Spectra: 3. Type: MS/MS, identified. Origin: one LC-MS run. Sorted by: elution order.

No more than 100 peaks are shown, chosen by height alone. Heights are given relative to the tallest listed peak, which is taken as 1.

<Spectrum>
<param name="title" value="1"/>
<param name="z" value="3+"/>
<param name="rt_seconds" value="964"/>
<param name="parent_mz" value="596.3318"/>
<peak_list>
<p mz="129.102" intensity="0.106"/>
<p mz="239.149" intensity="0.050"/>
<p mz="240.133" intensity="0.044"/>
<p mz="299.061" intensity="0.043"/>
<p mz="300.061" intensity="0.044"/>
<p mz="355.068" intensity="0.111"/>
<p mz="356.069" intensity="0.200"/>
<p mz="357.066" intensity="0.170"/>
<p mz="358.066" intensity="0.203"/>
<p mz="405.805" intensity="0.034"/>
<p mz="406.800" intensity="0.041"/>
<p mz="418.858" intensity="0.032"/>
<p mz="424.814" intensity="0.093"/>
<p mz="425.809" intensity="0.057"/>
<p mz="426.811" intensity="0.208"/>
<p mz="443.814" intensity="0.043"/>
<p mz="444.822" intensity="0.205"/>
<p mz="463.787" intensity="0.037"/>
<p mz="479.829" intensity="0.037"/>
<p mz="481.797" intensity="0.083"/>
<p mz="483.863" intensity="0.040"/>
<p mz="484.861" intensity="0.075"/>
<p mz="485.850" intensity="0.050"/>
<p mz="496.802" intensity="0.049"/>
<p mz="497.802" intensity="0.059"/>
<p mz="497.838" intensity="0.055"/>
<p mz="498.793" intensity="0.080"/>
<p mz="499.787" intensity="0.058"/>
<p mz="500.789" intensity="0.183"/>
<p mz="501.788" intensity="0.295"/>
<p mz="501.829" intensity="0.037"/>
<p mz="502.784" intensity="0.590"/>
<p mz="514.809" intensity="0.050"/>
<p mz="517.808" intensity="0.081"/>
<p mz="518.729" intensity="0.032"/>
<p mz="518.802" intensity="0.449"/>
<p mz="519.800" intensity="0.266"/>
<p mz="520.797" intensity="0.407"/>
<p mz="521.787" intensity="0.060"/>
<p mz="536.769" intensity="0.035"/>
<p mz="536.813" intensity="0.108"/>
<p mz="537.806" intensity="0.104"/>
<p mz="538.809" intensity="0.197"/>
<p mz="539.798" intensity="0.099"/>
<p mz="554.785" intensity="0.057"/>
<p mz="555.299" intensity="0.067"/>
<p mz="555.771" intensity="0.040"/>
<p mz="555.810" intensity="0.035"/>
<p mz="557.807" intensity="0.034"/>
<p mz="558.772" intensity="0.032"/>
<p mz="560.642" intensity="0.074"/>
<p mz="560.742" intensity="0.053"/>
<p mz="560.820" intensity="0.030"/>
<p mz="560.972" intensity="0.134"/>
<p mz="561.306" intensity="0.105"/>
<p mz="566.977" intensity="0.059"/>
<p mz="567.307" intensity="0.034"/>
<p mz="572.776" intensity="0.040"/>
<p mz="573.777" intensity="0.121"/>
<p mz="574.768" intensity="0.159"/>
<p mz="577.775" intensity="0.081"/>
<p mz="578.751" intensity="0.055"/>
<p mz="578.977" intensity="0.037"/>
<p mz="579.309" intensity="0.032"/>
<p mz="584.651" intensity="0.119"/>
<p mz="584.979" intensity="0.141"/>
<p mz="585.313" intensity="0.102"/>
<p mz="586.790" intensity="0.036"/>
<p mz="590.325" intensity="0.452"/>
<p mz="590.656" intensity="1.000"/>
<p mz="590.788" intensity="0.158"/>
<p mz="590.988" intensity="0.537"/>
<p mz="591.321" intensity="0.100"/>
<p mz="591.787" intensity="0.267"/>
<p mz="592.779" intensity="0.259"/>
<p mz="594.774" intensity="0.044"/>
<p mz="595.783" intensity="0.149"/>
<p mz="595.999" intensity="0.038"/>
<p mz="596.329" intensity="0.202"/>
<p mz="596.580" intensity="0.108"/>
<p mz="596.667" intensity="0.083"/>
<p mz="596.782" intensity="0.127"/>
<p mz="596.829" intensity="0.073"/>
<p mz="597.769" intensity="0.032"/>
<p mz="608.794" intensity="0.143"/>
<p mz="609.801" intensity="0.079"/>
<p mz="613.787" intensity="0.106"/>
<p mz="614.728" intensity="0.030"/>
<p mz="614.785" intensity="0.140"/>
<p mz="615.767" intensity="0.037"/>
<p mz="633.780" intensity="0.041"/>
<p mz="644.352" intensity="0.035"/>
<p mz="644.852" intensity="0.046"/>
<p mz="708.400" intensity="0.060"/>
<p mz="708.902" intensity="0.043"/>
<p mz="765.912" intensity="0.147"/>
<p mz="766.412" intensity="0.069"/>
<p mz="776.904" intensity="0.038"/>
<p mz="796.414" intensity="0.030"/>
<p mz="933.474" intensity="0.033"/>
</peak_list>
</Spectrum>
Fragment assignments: 796.414 = y7 | 933.474 = y8 | 644.352 = y12^2 | 708.400 = y13^2 | 765.912 = y14^2 | 239.149 = b2-18 | 240.133 = b2-17 | 776.904 = b14-17^2 | 590.325 = parent-18^3 | 590.656 = parent-17^3 | 596.329 = parent^3 | 590.988 = parent-17^3 M+1 | 591.321 = parent-17^3 M+2 | 596.667 = parent^3 M+1 | 644.852 = y12^2 M+1 | 708.902 = y13^2 M+1 | 766.412 = y14^2 M+1
Top hit: QKDKAIVAHNRHGNKA
Certainty: good, 90%

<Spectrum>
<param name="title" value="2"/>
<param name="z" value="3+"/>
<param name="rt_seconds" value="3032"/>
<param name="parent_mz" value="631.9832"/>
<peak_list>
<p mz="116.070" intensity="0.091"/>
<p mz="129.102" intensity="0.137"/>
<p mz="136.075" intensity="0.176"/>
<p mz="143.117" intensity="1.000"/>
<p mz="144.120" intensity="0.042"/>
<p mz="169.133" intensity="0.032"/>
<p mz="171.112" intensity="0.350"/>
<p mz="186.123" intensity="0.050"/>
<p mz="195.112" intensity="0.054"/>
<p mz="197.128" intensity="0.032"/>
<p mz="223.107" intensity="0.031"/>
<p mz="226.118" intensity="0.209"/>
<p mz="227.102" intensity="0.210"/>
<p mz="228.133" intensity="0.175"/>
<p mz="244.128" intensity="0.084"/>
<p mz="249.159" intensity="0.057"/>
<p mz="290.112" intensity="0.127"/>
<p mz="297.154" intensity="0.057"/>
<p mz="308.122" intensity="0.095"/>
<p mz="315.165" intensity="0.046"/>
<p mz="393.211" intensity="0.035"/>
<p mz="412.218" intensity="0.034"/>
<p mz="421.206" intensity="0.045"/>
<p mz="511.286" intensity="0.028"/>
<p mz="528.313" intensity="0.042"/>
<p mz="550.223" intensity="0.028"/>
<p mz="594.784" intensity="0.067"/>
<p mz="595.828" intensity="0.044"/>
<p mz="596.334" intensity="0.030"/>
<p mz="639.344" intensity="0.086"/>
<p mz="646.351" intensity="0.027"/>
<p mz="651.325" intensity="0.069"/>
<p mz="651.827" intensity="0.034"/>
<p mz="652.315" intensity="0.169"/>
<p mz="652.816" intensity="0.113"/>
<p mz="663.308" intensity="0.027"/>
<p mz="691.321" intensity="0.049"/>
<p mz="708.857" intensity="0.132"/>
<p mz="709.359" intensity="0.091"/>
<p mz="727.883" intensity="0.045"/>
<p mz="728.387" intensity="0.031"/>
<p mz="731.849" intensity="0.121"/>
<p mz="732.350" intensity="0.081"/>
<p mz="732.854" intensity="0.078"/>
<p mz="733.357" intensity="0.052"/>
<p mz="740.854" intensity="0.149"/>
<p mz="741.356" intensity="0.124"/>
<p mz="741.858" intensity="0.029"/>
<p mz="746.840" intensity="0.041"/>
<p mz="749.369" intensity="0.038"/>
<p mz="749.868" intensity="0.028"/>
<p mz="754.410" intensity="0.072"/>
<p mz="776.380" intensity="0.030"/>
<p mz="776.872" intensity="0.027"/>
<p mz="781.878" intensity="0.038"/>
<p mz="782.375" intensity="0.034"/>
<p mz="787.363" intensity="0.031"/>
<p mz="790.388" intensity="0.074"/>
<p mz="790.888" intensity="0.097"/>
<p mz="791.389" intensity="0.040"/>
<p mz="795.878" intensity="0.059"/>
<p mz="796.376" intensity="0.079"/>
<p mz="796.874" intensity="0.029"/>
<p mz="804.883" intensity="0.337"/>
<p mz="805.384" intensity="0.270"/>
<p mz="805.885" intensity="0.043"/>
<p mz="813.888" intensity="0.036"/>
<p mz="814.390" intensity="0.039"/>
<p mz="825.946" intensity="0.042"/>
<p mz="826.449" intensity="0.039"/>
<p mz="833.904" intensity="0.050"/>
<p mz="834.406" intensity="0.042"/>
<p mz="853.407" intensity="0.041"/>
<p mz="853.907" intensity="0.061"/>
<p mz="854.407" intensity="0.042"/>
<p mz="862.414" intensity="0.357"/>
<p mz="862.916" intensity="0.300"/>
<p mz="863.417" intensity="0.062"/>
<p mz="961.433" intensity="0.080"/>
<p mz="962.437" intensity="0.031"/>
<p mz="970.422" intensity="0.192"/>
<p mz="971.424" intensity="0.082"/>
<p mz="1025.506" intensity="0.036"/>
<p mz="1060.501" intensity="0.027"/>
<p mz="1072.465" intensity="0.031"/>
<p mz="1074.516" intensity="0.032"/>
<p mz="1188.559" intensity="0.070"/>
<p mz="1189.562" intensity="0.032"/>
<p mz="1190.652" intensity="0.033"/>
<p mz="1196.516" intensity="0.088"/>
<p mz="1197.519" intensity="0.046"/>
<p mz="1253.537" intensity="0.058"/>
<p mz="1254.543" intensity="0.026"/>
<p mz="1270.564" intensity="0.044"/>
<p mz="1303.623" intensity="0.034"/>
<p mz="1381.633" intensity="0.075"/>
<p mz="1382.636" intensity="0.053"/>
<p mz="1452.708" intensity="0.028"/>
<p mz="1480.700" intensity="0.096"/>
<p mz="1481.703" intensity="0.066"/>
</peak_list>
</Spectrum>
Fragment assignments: 116.070 = y1 | 244.128 = y2 | 528.313 = y5 | 754.410 = y7 | 1303.623 = y11 | 652.315 = y11^2 | 708.857 = y12^2 | 790.388 = y13^2 | 833.904 = y14^2 | 862.414 = y15^2 | 171.112 = b2 | 228.133 = b3 | 315.165 = b4 | 1025.506 = b9 | 226.118 = y2-18 | 227.102 = y2-17 | 511.286 = y5-17 | 639.344 = y6-18 | 781.878 = y13-17^2 | 853.407 = y15-18^2 | 853.907 = y15-17^2 | 297.154 = b4-18 | 143.117 = a2 | 186.123 = internal GK | 290.112 = internal GSY-18 | 308.122 = internal GSY | 412.218 = internal PEGK | 421.206 = internal GSYI | 550.223 = internal YDRD | 136.075 = immonium Y | 144.120 = a2 M+1 | 652.816 = y11^2 M+1 | 709.359 = y12^2 M+1 | 782.375 = y13-17^2 M+1 | 790.888 = y13^2 M+1 | 791.389 = y13^2 M+2 | 834.406 = y14^2 M+1 | 854.407 = y15-17^2 M+1 | 862.916 = y15^2 M+1 | 863.417 = y15^2 M+2
Top hit: AVGSYIYDRDPEGKVQP
Certainty: firm, 99%

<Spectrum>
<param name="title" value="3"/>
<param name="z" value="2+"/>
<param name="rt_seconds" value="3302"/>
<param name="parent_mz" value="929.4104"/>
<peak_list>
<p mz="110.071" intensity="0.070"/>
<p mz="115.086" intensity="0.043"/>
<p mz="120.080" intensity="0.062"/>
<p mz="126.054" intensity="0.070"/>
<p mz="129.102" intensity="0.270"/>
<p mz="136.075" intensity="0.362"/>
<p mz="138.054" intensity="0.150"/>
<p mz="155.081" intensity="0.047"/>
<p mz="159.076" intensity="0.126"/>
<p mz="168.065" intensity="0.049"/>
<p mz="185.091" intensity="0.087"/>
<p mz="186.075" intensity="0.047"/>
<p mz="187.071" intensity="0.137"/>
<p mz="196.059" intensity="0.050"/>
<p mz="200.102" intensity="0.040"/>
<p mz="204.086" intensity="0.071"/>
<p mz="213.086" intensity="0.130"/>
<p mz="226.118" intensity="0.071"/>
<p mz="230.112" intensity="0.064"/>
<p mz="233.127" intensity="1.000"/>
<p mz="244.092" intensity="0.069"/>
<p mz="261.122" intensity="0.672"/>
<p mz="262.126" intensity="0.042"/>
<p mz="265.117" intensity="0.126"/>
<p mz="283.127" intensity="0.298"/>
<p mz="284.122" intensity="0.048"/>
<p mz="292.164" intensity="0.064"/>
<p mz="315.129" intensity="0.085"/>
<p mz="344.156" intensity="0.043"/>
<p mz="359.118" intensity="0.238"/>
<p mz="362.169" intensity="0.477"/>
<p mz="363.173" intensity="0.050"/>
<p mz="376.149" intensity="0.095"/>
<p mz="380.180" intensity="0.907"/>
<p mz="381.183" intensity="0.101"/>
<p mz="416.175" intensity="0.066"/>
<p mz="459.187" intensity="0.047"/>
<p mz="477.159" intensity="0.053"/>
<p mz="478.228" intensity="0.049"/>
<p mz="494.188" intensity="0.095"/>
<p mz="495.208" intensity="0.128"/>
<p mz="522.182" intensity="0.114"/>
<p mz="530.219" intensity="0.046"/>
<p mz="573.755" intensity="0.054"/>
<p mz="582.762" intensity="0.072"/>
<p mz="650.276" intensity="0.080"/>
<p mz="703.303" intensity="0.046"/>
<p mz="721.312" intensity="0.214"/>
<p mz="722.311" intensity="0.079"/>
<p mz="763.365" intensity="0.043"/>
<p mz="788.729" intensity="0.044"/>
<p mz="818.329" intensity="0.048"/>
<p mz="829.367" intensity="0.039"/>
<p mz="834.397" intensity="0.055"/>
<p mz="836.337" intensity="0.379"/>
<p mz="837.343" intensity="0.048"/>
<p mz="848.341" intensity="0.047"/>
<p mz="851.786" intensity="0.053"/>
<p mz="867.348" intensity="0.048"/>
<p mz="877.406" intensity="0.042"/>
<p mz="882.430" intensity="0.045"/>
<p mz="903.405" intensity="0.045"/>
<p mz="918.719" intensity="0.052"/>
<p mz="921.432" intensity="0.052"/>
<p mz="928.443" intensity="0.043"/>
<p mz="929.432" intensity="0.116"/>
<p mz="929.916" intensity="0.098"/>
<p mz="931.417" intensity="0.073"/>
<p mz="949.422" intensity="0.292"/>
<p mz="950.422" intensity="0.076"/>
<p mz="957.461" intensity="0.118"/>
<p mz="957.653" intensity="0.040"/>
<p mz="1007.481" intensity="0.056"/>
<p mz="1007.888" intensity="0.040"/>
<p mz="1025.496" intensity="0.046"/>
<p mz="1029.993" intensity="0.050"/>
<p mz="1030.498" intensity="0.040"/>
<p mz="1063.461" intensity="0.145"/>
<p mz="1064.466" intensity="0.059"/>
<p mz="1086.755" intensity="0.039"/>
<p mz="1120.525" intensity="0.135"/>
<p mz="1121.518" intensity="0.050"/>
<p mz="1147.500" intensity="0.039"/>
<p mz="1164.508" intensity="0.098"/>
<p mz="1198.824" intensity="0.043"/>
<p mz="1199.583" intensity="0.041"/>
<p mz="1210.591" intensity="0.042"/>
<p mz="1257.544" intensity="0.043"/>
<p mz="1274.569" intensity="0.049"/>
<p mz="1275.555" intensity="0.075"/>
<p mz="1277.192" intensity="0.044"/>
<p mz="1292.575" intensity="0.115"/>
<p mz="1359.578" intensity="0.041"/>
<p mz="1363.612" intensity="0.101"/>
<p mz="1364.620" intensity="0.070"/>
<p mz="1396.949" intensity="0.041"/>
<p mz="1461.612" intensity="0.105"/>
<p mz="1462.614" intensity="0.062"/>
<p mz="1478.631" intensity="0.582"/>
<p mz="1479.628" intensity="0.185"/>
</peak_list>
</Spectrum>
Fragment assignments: 283.127 = y2 | 380.180 = y3 | 495.208 = y4 | 187.071 = b2 | 244.092 = b3 | 359.118 = b4 | 522.182 = b5 | 650.276 = b6 | 721.312 = b7 | 836.337 = b8 | 949.422 = b9 | 1063.461 = b10 | 1164.508 = b11 | 582.762 = b11^2 | 1292.575 = b12 | 1363.612 = b13 | 1478.631 = b14 | 265.117 = y2-18 | 362.169 = y3-18 | 703.303 = b7-18 | 818.329 = b8-18 | 931.417 = b9-18 | 573.755 = b11-18^2 | 1274.569 = b12-18 | 1275.555 = b12-17 | 1461.612 = b14-17 | 159.076 = a2 | 494.188 = a5 | 921.432 = a9 | 185.091 = internal DP-28 | 200.102 = internal QA | 213.086 = internal DP | 230.112 = internal TQ | 233.127 = internal PY-28 | 261.122 = internal PY | 284.122 = internal ADP | 292.164 = internal YK | 315.129 = internal QAD | 344.156 = internal NTQ | 376.149 = internal DPY | 416.175 = internal TQAD | 478.228 = internal DYKA | 136.075 = immonium Y | 262.126 = internal PY M+1 | 363.173 = y3-18 M+1 | 381.183 = y3 M+1 | 722.311 = b7 M+1 | 837.343 = b8 M+1 | 950.422 = b9 M+1 | 1064.466 = b10 M+1 | 1364.620 = b13 M+1 | 1462.614 = b14-17 M+1 | 1479.628 = b14 M+1
Top hit: DAGDYKADINTQADPYT
Certainty: firm, 99%

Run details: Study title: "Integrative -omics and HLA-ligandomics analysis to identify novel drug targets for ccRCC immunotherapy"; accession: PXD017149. The sample analysed here came from Homo sapiens. HLA class I (W6/32) and class II (Tü39, L243) peptide complexes immunoaffinity purified from tissue; peptides analysed by reversed-phase nanoLC-MS/MS on LTQ Orbitrap, five technical replicates per sample; Proteome Discoverer search, unspecific cleavage, 5% FDR. Sample conditions: material: tumor tissue; clinical group: clear cell renal cell carcinoma; extract: HLA class II peptides (Tü39 and L243 immunoprecipitation). These peptides were analyzed without prior protease digestion. Spectra were acquired by HCD fragmentation; the instrument was LTQ Orbitrap.